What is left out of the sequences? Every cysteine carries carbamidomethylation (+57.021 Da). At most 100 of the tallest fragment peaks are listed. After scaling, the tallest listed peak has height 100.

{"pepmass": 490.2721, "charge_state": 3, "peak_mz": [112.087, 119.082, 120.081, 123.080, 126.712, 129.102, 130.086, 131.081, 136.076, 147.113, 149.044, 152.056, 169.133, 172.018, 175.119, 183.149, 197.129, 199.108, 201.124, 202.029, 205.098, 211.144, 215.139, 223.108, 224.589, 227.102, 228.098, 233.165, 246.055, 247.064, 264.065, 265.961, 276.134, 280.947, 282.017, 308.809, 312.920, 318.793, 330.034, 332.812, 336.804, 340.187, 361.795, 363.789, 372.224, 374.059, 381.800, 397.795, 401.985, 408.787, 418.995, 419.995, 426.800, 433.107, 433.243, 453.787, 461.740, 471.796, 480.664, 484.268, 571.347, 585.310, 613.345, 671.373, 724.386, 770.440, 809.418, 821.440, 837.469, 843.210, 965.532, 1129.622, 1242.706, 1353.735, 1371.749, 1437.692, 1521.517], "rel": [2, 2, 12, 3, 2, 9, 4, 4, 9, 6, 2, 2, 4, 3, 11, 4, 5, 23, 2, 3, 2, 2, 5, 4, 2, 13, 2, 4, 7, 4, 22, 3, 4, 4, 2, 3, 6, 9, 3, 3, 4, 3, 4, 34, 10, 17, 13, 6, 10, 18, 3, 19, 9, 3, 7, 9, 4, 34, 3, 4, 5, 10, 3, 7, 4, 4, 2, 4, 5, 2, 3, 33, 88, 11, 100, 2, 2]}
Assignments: 175.119 = y1 +R | 585.310 = y5 | 1129.622 = y9 | 1242.706 = y10 +L | 1371.749 = y11 +E | 227.102 = b2 +PE | 340.187 = b3 +L | 724.386 = y6-NH3 | 837.469 = y7-NH3 | 965.532 = y8-NH3 | 613.345 = y10-NH3(2+) | 1353.735 = y11-H2O | 199.108 = a2 | 484.268 = precursor-H2O(3+) | 276.134 = int(FQ) | 112.087 = immonium R-NH3 | 120.081 = immonium F
Candidate sequences:
  PELFQLRPAQNR - fair

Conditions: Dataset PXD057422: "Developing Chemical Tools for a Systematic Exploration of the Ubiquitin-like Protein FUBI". Species: Homo sapiens. The sample: strain: HEK293T; material: cell lysate pulldown; extract: neutravidin affinity pulldown. Protein digestion was performed with trypsin. Spectrometer: Orbitrap Exploris 480. Fragment peaks have been charge-reduced to 1+ wherever their charge could be determined.